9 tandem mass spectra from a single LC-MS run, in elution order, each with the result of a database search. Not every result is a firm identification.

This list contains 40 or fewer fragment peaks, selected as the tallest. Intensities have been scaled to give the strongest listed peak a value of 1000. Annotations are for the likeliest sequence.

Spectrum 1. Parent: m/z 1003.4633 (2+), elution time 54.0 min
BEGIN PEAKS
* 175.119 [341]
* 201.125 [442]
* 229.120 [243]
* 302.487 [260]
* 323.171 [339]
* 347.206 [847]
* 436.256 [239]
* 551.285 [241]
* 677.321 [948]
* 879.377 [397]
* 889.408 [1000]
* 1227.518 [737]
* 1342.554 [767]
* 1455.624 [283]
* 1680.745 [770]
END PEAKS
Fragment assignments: {"y(17)++": 889.41, "y(7)+": 677.32, "y(3)+": 347.21, "y(16)+": 1680.75, "y(13)+": 1342.55, "y(12)+": 1227.52, "a(2)+": 201.13, "y(9)+": 879.38, "y(1)+": 175.12, "PPQ internal": 323.17, "y(14)+": 1455.62, "b(2)+": 229.12, "b(5)+": 551.29, "PPQL internal": 436.26}
Putative peptide: EVPPQLN[Deamidated]SFNSDGSADTAR
Match confidence: 0.98
Mods: deamidation on N7

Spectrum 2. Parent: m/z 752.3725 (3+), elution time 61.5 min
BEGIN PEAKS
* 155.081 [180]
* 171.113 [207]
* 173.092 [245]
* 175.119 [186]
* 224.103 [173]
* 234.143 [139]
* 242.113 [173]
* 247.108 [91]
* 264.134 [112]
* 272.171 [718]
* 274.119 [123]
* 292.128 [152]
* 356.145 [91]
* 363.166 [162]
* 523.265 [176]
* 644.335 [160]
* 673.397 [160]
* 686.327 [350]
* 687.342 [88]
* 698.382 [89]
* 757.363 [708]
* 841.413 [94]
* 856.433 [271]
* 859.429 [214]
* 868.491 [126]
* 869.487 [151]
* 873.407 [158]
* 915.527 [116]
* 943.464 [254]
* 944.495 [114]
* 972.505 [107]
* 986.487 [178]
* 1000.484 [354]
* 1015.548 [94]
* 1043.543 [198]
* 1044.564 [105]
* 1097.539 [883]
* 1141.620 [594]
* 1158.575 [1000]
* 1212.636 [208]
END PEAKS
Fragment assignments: {"b(12)+": 1158.58, "y(10)+": 1097.54, "y(6)+": 757.36, "y(9)+": 1000.48, "y(5)+": 686.33, "y(7)+": 856.43, "y(8)+": 943.46, "b(2)+": 173.09, "b(9)+": 859.43, "VA internal": 171.11, "b(11)+": 1043.54, "y(1)+": 175.12, "b(2)-H2O+": 155.08, "y(4)+": 523.27, "PGS-H2O internal": 224.10, "PGS internal": 242.11, "b(6)+": 644.34, "b(10)+": 972.51, "a(11)+": 1015.55, "b(9)-H2O+": 841.41}
Putative peptide: TALSRN[Deamidated]GGTLADPGSVAYNFSR
Match confidence: 0.95
Mods: deamidation on N6

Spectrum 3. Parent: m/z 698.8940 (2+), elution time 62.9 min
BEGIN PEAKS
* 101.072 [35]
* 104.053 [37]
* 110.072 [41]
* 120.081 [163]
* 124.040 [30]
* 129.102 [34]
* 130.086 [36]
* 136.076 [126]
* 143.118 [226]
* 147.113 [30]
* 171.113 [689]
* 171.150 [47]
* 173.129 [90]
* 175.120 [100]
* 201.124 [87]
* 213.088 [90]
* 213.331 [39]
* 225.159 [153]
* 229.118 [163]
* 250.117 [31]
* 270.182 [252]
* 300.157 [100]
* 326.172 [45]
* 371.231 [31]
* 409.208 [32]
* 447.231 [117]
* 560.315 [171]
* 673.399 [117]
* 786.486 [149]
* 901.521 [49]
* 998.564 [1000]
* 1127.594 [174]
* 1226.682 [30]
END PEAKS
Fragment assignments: {"y(9)+": 998.56, "b(2)+": 171.11, "b(3)+": 270.18, "a(2)+": 143.12, "y(10)+": 1127.59, "y(5)+": 560.32, "VE internal": 229.12, "y(7)+": 786.49, "y(6)+": 673.40, "y(4)+": 447.23, "AVE internal": 300.16, "y(1)+": 175.12, "PD internal": 213.09, "IS-CO internal": 173.13, "IS internal": 201.12, "y(8)+": 901.52, "VEP internal": 326.17, "immonium Q": 101.07, "IISG internal": 371.23, "y(11)+": 1226.68}
Putative peptide: VAVEPDLIISGQR
Match confidence: 0.99
Mods: none
Specificity: one end was not made by the enzyme

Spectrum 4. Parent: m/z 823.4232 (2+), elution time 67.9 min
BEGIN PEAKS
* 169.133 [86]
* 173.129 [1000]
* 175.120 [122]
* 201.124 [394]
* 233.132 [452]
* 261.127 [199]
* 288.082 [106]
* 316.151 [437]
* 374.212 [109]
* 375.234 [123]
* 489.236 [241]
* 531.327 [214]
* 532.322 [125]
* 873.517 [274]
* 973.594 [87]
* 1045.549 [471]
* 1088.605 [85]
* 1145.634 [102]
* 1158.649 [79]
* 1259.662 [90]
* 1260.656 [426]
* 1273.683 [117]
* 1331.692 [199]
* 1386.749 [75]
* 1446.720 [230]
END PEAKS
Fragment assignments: {"a(2)+": 173.13, "b(3)+": 316.15, "b(2)+": 201.12, "y(8)+": 873.52, "y(5)+": 531.33, "y(3)+": 375.23, "y(1)+": 175.12, "N[Deamidated]GD internal": 288.08, "y(12)+": 1259.66}
Putative peptide: SIDAN[Deamidated]GDVTLQGVSLR
Match confidence: 0.65
Next best: SIDANGDVTLQ[Deamidated]GVSLR [0.05]

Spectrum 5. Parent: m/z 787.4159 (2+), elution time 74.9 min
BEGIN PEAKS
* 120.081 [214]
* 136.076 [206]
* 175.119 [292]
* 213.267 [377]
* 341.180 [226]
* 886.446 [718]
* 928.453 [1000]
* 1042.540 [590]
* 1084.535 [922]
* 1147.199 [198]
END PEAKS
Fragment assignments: {"y(7)+": 886.45, "b(10)+": 1042.54, "y(1)+": 175.12}
Putative peptide: TGMKIGVPEEVAWR at M+1
Match confidence: 0.60

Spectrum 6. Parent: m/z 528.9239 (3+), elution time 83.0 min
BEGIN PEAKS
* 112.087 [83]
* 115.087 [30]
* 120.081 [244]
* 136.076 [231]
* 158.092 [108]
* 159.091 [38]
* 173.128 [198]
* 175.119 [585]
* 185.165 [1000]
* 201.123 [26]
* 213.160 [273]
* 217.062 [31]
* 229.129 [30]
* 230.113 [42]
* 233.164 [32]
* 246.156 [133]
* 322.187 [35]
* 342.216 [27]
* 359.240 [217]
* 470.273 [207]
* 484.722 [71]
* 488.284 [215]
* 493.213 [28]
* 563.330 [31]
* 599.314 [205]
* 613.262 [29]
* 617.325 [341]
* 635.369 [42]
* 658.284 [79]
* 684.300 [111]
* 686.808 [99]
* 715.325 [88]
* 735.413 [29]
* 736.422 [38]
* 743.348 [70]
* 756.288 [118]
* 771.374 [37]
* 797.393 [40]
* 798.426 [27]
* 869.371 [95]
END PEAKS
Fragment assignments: {"a(2)+": 185.17, "y(1)+": 175.12, "y(5)+": 617.33, "b(2)+": 213.16, "immonium F": 120.08, "y(3)+": 359.24, "y(4)+": 488.28, "y(4)-H2O+": 470.27, "y(5)-H2O+": 599.31, "y(2)+": 246.16, "y(1)-NH3+": 158.09, "y(12)++": 686.81, "y(7)+": 869.37, "immonium R-NH3": 112.09, "y(13)++": 743.35, "y(2)-NH3+": 229.13, "b(3)-H2O+": 342.22}
Putative peptide: VLFEVAGVDEELAR with a calcium ion in place of two protons (+37.947 Da); the site is not settled
Match confidence: 0.90
Protein: 50S ribosomal protein L16 (rplP, A0ACD4B4L4)
Location: 102-115

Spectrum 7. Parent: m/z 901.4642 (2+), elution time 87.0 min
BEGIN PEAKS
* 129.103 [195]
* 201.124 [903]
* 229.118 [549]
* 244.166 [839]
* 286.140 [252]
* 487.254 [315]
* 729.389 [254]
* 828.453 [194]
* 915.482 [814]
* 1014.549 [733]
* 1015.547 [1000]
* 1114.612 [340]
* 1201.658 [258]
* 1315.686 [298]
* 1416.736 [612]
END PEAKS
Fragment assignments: {"a(2)+": 201.12, "y(2)+": 244.17, "y(9)+": 915.48, "y(10)+": 1014.55, "b(2)+": 229.12, "y(5)+": 487.25, "b(13)+": 1315.69, "y(7)+": 729.39, "b(3)+": 286.14, "y(1)-H2O+": 129.10, "y(8)+": 828.45}
Putative peptide: DLGTTNSVVSVLEGGEPK
Match confidence: 0.90
Mods: none
Specificity: one end was not made by the enzyme

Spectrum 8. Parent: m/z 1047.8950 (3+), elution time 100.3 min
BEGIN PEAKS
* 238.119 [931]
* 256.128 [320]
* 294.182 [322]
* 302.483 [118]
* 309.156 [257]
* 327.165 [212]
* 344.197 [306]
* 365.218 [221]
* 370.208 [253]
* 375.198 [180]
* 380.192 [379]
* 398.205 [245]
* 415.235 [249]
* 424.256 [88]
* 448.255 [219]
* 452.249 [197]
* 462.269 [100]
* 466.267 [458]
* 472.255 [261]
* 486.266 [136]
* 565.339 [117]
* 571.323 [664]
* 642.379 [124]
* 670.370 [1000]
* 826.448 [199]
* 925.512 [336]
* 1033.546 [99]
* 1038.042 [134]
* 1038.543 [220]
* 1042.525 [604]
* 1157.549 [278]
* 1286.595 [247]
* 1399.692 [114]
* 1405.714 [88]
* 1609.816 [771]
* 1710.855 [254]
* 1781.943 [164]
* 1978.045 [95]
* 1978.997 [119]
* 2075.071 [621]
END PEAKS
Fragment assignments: {"y(6)+": 670.37, "APS-H2O internal": 238.12, "y(15)+": 1609.82, "PVFAGV internal": 571.32, "y(20)+": 2075.07, "y(10)+": 1042.53, "PPVAT internal": 466.27, "b(5)-H2O+": 380.19, "VPP internal": 294.18, "APS internal": 256.13, "PVF internal": 344.20, "y(11)+": 1157.55, "PVFAG internal": 472.26, "b(4)-H2O+": 309.16, "y(16)+": 1710.86, "a(5)+": 370.21, "APVF internal": 415.24, "y(12)+": 1286.60, "b(5)+": 398.21, "PPVA internal": 365.22, "y(20)++ M+1": 1038.54, "b(4)+": 327.17, "PSAPV internal": 452.25, "y(20)++": 1038.04, "y(13)+": 1399.69, "y(4)+": 462.27, "y(19)+": 1978.05}
Putative peptide: AAPSAPVFAGVVPPVATPLLEDGSIDHASLSR
Match confidence: 0.90
Mods: none
Specificity: one end was not made by the enzyme

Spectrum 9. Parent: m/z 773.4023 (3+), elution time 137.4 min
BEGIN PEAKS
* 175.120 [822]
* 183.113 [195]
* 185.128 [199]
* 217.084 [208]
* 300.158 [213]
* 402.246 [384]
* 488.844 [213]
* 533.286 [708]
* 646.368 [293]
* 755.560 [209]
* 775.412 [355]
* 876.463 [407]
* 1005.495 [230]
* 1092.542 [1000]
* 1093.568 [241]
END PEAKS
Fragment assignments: {"y(9)+": 1092.54, "y(1)+": 175.12, "y(4)+": 533.29, "y(7)+": 876.46, "y(3)+": 402.25, "y(6)+": 775.41, "y(5)+": 646.37, "y(8)+": 1005.50, "b(3)+": 300.16, "SE internal": 217.08, "AL internal": 185.13}
Putative peptide: EGINTVSELVALSETQ[Deamidated]LMNIR
Match confidence: 0.90
Mods: deamidation on Q16

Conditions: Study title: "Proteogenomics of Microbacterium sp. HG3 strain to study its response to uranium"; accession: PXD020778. Species: Microbacterium sp. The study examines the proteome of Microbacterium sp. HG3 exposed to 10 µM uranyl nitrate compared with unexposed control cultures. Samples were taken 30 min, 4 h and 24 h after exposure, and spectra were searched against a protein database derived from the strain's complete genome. The proteins had been digested by trypsin. Analysis was carried out on Q Exactive HF.